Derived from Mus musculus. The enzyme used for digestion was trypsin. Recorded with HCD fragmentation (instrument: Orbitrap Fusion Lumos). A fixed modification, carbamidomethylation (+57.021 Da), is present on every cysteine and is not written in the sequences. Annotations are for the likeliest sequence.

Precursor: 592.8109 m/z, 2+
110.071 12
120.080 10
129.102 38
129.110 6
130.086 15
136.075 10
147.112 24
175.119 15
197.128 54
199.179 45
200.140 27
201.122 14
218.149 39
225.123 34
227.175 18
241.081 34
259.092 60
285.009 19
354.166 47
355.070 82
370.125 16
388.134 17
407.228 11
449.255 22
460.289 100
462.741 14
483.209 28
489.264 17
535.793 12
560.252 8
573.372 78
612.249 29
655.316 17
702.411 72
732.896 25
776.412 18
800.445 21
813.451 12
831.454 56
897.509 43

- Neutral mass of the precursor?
  (m/z − 1.00728) × 2 = 1183.607 Da.

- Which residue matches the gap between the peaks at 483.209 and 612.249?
  The residue matching the gap of 129.040 is glutamate (E), residue mass 129.043.

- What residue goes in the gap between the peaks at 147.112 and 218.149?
  The peaks are 71.037 apart, matching alanine (A) with residue mass 71.037.

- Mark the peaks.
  [(147.112, "y1+"), (218.149, "y2+"), (460.289, "y3+"), (573.372, "y4+"), (702.411, "y5+"), (831.454, "y6+"), (225.123, "b2+"), (354.166, "b3+"), (483.209, "b4+"), (612.249, "b5+"), (129.102, "y1-H2O+"), (130.086, "y1-NH3+"), (200.140, "y2-H2O+"), (201.122, "y2-NH3+"), (813.451, "y6-H2O+"), (407.228, "y6-H2O++"), (197.128, "a2+"), (241.081, "EE-H2O internal"), (259.092, "EE internal"), (370.125, "EEE-H2O internal"), (388.134, "EEE internal")]

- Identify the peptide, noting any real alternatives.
  1) [Gln->pyro-Glu]-QLEEEIK[GG]AK: 0.99

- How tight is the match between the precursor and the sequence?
  The error is -1.0 ppm relative to the theoretical m/z of 592.8115.

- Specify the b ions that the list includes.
  b2, b3, b4 and b5.

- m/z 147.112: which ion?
  m/z 147.112 represents y1+, namely the last residue (K), charge 1+.